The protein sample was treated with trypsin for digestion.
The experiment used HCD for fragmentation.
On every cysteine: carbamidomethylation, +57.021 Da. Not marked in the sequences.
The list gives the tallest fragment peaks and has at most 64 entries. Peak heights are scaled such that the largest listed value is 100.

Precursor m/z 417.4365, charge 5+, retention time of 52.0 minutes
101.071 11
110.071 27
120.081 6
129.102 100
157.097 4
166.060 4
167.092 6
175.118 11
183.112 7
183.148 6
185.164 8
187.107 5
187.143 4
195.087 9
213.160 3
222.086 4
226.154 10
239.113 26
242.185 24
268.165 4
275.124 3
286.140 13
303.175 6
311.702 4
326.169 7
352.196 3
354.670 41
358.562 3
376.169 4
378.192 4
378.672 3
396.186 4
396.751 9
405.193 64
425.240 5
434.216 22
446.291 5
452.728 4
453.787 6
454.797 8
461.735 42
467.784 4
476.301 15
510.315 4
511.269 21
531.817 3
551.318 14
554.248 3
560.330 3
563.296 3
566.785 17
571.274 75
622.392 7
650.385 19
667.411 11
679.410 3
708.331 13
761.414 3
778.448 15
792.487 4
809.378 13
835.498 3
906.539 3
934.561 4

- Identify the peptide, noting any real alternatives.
  (carb)-LKPKPIDVQVITHHMQR
ID confidence: 99%

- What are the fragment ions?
  129.102	a1
571.274	y4
405.193	y6^2
461.735	y7^2
354.670	y5^2
110.071	imm. H
239.113	int TH
434.216	y3
511.269	y8^2
650.385	int PKPIDV
566.785	y9-17^2
551.318	int PKPID
286.140	y4^2
708.331	y5
809.378	y6
101.071	imm. Q
175.118	y1
226.154	int KP
185.164	int VI-28
326.169	int PID
183.112	b3-17^2
303.175	y2
425.240	int PIDV
396.186	y6-18^2
452.728	y7-18^2
376.169	int THH
157.097	b1
268.165	b2-17
934.561	b8
467.784	b8^2
835.498	b7
531.817	b9^2
554.248	y4-17
213.160	int VI
679.410	b12-18^2
352.196	int ITH
275.124	int HH